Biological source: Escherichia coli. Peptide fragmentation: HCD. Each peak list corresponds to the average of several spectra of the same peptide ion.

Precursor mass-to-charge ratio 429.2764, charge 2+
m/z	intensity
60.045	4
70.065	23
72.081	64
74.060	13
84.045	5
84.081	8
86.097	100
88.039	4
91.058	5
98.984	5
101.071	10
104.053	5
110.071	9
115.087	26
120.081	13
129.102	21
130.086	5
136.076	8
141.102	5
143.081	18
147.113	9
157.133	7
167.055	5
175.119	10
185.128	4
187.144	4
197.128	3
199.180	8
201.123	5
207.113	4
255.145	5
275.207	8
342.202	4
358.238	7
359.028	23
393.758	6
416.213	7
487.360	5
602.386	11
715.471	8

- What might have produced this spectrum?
  AALDLVKK
ID confidence: 99%

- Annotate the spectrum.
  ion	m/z
L/I immonium	86.097
V immonium	72.081
a_2	115.087
y_1-H2O	129.102
b_2	143.081
y_5	602.386
y_1	147.113
y_6	715.471
K-NH3 immonium	84.081
y_2	275.207
AL-CO internal	157.133
y_6++	358.238
y_7++	393.758
y_4	487.360
y_1-NH3	130.086
AL internal	185.128
LDL internal	342.202
D immonium	88.039